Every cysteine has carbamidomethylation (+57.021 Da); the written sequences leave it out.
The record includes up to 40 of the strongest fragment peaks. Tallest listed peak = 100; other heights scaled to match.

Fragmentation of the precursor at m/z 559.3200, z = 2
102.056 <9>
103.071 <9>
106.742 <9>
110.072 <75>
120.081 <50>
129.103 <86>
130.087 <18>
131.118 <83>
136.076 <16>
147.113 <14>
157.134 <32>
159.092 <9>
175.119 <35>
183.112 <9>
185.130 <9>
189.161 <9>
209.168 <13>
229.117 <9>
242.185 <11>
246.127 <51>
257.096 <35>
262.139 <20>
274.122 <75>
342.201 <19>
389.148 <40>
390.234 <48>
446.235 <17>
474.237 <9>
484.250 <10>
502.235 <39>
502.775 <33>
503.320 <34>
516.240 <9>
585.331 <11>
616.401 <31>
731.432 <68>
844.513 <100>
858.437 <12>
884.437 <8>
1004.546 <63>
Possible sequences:
  ICLDILKDK (99%)
Calculated mass: 1116.6213 Da
Error: +3.7 ppm
Observed mass: 1116.625 Da
Fragment ions:
y7 844.513
y1-H2O 129.103
b2 274.122
y6 731.432
y8 1004.546
a2 246.127
y3 390.234
int. CLD 389.148
b4 502.235
y4 503.320
y8²⁺ 502.775
y5 616.401
y2 262.139
int. LDI 342.201
y1-NH3 130.087
y1 147.113
int. LK 242.185
int. LD 229.117
a4 474.237

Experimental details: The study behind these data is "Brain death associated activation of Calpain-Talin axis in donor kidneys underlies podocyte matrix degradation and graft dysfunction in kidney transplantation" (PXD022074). The sample was prepared from Homo sapiens. Conditions of this sample: run type: fraction series; material: kidney cortex biopsy, pooled; fraction: gel slice 22. Proteins were proteolysed with trypsin. The spectra were recorded on Q Exactive HF.